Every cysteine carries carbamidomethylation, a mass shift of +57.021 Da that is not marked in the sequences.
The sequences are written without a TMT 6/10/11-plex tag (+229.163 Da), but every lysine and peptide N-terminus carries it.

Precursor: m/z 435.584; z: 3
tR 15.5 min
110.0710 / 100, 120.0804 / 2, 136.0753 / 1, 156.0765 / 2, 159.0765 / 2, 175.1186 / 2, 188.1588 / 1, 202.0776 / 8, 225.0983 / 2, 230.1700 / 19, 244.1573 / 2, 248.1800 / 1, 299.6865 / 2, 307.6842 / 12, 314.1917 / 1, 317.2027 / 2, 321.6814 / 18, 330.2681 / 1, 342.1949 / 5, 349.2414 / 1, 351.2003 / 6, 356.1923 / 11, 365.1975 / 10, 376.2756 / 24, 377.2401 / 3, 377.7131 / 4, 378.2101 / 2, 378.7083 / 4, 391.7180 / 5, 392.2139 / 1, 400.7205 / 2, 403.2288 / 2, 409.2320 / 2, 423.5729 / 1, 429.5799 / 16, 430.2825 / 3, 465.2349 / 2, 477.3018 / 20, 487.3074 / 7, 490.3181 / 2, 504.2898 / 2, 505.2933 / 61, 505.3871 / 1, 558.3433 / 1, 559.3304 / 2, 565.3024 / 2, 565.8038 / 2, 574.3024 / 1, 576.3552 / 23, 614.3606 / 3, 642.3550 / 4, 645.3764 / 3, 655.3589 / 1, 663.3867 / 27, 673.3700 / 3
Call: FGAHSAEK
How sure: very strong
Runners-up: nothing close
Modified residues: only the fixed ones
Molecular formula: C53[13C]8H95N13[15N]2O16
Cleavages seen: 6 of 7
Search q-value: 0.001
Residues the ladder does not order: G2-A3
Peaks accounted for: y1 = 376.2756 | y3 = 576.3552 | y4 = 663.3867 | b1 = 377.2401 | b3 = 505.2933 | b4 = 642.3550 | b4 2+ = 321.6814 | b5 2+ = 365.1975 | b6 2+ = 400.7205 | b7 2+ = 465.2349 | y2-H2O = 487.3074 | y2-H2O 2+ = 244.1573 | y3-H2O = 558.3433 | y3-NH3 = 559.3304 | y4-H2O = 645.3764 | y5-NH3 2+ = 392.2139 | b5-H2O 2+ = 356.1923 | a1 = 349.2414 | a3 = 477.3018 | a4 = 614.3606 | p-H2O 3+ = 429.5799 | internal-SA = 159.0765 | internal-HS = 225.0983 | imm. H = 110.0710 | imm. F = 120.0804 | intact tag = 230.1700

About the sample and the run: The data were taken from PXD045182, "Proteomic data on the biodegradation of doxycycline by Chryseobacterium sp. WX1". Taxonomy: Chryseobacterium sp. P567. Sample conditions: strain: WX1; material: cells; time: 24 h; medium: doxycycline degradation medium. Digest: trypsin. MS2 spectra: HCD, acquired on Orbitrap Exploris 480.